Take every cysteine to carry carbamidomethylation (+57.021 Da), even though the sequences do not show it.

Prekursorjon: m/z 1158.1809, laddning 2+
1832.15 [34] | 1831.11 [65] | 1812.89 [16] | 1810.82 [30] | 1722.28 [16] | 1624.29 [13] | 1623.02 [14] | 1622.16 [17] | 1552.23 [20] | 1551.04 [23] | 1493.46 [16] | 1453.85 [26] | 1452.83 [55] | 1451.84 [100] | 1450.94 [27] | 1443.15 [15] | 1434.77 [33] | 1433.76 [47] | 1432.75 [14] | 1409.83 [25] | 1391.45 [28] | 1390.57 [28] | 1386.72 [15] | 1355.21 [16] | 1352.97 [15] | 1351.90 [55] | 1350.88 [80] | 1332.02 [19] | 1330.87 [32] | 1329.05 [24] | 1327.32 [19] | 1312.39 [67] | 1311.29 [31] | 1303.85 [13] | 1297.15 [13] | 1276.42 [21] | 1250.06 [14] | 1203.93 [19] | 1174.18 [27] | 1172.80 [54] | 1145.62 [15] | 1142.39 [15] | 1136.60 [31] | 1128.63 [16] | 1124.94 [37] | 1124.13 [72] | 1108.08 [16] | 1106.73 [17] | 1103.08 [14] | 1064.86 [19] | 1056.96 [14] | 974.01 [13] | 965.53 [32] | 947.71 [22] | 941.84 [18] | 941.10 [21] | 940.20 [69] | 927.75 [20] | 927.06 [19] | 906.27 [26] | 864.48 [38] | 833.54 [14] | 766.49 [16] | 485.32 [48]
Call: EAPVVVVAVTPQIIDSIVPQIK (strong, 90%)
Monoisotopic mass: 2314.3512 Da
Error: -1.7 ppm
Cleavages seen: 5 of 21
Organism: Eubacterium limosum
Order not fixed by the main ion series: E1-A8, P11-I13, I14-V18, P19-K22
Annotation: y4 at 485.32 | y12 at 1350.88 | y13 at 1451.84 | y14 at 1551.04 | b9 at 864.48 | b10 at 965.53 | b13 at 1303.85 | b18 at 1831.11 | y7-H2O at 766.49 | y12 M+1 at 1351.90 | y13 M+1 at 1452.83 | y14 M+1 at 1552.23 | b18 M+1 at 1832.15

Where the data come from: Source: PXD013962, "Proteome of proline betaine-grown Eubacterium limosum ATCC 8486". Taxon: Eubacterium limosum. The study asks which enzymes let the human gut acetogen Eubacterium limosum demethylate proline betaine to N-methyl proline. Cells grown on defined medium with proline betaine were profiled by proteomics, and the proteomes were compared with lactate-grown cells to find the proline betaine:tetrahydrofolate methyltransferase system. Proteolysis: trypsin. Data were collected on Orbitrap Fusion. Fragment m/z values are accurate only to about 0.5.